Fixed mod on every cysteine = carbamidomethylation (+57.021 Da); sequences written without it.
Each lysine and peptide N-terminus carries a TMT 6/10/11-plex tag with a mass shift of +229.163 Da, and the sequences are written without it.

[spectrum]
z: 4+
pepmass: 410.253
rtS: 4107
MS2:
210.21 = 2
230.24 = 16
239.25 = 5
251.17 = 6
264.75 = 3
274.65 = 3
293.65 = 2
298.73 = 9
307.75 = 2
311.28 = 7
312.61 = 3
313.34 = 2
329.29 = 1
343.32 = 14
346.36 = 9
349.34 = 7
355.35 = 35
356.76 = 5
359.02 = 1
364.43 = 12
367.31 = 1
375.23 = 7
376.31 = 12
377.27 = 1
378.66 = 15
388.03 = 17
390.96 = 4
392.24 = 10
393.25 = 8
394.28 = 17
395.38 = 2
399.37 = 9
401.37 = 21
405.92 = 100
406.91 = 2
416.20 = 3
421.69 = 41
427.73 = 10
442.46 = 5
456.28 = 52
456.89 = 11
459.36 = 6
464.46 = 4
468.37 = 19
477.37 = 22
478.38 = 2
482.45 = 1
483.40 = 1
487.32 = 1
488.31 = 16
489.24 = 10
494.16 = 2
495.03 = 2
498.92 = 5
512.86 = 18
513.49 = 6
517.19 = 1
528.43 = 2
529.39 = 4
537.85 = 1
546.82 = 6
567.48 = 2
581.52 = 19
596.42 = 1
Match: WLRPELHTK
Confidence: tentative, 50%
Other contenders: WLRPEIHTK (tentative, 50%)
The sequence fits with Ile and with Leu.
Precursor neutral mass: 1636.983 Da
Ion assignments for the leading candidate:
b3 2+	343.32
y4-H2O 2+	355.35
y4 2+	364.43
y1	376.31
y1 isotope	377.27
b4 2+	392.24
parent-H2O 4+	405.92
b1	416.20
b8 3+	421.69
b5 2+	456.28
y2-H2O	459.36
y2 or y6 2+	477.37
b6 2+	512.86
b2	529.39
b7 2+	581.52

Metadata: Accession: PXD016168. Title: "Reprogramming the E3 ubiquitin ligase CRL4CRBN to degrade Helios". Source organism: Homo sapiens. Recorded for this sample: run type: fraction series; strain: Jurkat; material: cells; health: T-cell acute lymphoblastic leukemia cell line; time: 4 hours; tmt channels: vehicle (DMSO) x3, ALV1 1 µM, ALV2 1 µM; fraction: 19. Enzymatic digestion was performed using trypsin. Instrument = Orbitrap Fusion Lumos; fragmentation = CID. Fragment masses are of low resolution, good to about 0.5 m/z.